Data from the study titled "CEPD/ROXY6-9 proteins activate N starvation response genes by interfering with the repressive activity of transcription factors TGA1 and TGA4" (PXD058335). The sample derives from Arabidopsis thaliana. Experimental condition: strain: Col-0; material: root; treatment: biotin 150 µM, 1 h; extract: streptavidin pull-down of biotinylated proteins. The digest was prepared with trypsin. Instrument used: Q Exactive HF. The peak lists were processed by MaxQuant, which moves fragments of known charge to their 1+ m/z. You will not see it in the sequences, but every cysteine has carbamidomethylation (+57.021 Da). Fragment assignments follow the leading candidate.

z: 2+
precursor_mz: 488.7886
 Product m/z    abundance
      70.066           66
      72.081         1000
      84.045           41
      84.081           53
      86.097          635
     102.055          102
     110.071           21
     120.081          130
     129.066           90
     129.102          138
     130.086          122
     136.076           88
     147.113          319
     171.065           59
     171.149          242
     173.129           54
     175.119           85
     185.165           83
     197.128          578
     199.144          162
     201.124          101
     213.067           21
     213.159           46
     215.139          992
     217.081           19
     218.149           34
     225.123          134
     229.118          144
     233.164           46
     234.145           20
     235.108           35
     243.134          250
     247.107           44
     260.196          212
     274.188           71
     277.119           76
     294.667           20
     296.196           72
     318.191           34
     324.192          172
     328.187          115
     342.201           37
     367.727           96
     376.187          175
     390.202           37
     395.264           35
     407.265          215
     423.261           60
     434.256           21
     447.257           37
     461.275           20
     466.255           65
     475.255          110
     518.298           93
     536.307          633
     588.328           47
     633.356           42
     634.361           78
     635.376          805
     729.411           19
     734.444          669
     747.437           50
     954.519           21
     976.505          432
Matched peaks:
147.11	y_1
260.20	y_2
407.27	y_3
536.31	y_4
635.38	y_5
318.19	y_5++
734.44	y_6
367.73	y_6++
243.13	b_2
342.20	b_3
129.10	y_1-H2O
130.09	y_1-NH3
518.30	y_4-H2O
225.12	b_2-H2O
324.19	b_3-H2O
423.26	b_4-H2O
102.06	a_1
215.14	a_2
171.15	int(VV-CO)
185.17	int(IV-CO)
199.14	int(VV)
201.12	int(VE-CO)
213.16	int(IV)
229.12	int(VE)
277.12	int(EF)
328.19	int(VVE)
376.19	int(VEF)
390.20	int(EFI)
475.26	int(VVEF)
72.08	immonium V
84.05	immonium E-H2O
84.08	immonium K-NH3
86.10	immonium L/I
120.08	immonium F
Call: EIVVEFIK (confidence 99%)
Mods: none
Formula: C47H77N9O13
Calculated mass: 975.5641 Da
Precursor mass error: -1.5 ppm
Explained intensity: 78%
Backbone bonds with an ion: 6 of 7
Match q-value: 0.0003